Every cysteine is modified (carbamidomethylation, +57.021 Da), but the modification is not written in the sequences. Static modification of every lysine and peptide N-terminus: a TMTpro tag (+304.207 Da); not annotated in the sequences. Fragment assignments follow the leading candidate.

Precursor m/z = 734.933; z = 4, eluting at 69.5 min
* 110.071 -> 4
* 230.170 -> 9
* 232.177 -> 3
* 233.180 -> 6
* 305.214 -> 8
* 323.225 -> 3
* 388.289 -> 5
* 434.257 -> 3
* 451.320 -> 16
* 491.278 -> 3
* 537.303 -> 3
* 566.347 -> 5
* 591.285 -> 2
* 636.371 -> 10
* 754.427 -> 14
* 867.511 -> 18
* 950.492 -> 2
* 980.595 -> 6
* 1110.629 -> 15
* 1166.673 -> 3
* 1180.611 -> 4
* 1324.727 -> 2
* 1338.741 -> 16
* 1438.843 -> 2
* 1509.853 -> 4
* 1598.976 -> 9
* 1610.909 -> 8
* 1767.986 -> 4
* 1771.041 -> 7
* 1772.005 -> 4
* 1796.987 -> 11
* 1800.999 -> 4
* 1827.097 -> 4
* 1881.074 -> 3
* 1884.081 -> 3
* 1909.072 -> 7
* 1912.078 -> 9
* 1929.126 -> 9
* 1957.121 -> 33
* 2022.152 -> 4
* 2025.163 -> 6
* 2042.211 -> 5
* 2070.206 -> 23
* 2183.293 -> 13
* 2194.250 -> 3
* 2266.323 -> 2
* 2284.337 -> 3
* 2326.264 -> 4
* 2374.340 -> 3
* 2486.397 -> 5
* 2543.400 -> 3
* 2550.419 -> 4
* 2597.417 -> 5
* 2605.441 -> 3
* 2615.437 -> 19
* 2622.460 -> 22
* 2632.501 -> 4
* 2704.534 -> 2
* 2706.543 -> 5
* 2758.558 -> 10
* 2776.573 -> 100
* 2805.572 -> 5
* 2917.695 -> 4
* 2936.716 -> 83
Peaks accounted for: whole tag (305.214); b1 (434.257); y1 (451.320); y2 (566.347); y4 (754.427); y5 (867.511); y6 (980.595); b4 (1110.629); y7 (1166.673); b6 (1338.741); y8 (1598.976); b7 (1771.041); y10 (1827.097); a8 (1929.126); b8 (1957.121); a9 (2042.211); b9 (2070.206); b10 (2183.293); b11-H2O (2266.323); b11 (2284.337); b13 (2486.397); prec (2936.716)
Shortlist:
1) EKEDLDKWILTSDK, probability 0.99
Mods: only the fixed ones | Share of listed intensity explained: 48% | Backbone bonds with an ion: 10 of 13 | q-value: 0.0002 | From protein: Complex I intermediate-associated protein 30, mitochondrial (Ndufaf1, A6HPG9) | Position in protein: 130-143 | Taxon: Rattus norvegicus | Observed mass: 2935.703 Da | Order not fixed by the main ion series: K2-D4, L5-D6

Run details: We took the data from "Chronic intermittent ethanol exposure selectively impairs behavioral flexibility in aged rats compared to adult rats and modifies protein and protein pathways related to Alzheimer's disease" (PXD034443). The sample was obtained from Rattus norvegicus. Recorded for this sample: material: hippocampus; time: aged (70 weeks old at start); tmt mix: ethanol gavage and water gavage rats; fraction: 17. Cleavage enzyme: trypsin. Analysis was carried out on Q Exactive HF.